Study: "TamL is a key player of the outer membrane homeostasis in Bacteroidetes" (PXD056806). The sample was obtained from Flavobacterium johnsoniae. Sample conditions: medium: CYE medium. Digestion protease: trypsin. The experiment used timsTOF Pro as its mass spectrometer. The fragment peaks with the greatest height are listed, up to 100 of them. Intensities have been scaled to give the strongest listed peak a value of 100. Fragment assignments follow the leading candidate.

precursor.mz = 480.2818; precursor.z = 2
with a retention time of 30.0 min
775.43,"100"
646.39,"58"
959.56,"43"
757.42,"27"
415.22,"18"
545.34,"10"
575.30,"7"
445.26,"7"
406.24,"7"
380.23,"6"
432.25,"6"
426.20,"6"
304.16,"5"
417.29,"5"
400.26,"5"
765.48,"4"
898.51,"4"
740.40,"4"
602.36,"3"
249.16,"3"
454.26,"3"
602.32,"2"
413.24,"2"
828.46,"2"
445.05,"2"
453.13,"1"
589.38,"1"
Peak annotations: y2 (304.16), b4 (415.22), y3 (432.25), y4 (545.34), y5 (646.39), y6-H2O (757.42), y6 (775.43), p (959.56)
Ranking:
1) AIETIKER	firm
Intensity explained: 78%; Precursor neutral mass: 958.549 Da; Termini: one end was not made by the enzyme; Order not fixed by the main ion series: A1-I2, E7-R8